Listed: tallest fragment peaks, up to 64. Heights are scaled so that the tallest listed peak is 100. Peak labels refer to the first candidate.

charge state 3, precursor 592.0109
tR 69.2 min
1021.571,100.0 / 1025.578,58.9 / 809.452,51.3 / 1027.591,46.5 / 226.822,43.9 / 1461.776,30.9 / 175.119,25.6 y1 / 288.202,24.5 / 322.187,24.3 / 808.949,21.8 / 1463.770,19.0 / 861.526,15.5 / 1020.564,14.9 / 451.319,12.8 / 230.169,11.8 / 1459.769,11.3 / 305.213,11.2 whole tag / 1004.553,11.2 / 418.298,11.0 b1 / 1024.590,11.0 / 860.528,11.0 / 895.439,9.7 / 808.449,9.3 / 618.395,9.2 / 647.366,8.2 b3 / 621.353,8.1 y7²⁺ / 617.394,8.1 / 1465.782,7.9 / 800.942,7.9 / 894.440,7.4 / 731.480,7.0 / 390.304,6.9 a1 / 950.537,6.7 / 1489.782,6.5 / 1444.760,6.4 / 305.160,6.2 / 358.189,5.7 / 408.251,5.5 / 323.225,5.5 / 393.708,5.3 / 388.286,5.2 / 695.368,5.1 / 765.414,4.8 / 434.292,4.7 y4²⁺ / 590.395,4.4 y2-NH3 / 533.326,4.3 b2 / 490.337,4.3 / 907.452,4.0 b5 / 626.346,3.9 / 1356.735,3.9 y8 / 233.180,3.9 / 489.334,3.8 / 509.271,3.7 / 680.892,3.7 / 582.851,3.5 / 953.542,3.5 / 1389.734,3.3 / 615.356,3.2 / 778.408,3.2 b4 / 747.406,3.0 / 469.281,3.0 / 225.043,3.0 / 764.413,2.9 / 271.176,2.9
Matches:
  (tmtpro)-IDNMEFLK(tmtpro)R 0.90
Mods: a TMTpro tag on the N-terminus and a TMTpro tag on K8
Formula: C67[13C]14H134N16[15N]4O21S
Theoretical neutral mass: 1773.0104 Da
Error: +0.3 ppm
Intensity explained: 12%
Bond coverage: 6 of 8
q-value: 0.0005
From protein: SMC-Scp complex subunit ScpB (Bd1977, Q6MLN0)
Residues: 169-177
Protein's organism: Bdellovibrio bacteriovorus
Observed mass: 1773.011 Da
Residues whose order the peaks leave open: F6-K8

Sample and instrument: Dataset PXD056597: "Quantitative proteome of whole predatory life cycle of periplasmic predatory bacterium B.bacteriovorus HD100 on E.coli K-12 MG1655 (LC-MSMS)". Biological source: Bdellovibrio bacteriovorus HD100. Sample conditions: strain: HD100 and K-12 MG1655; material: cell pellet; genotype: wild type; medium: Ca/HEPES buffer. The proteins underwent trypsin digestion. The mass spectrometer was Orbitrap Fusion Lumos.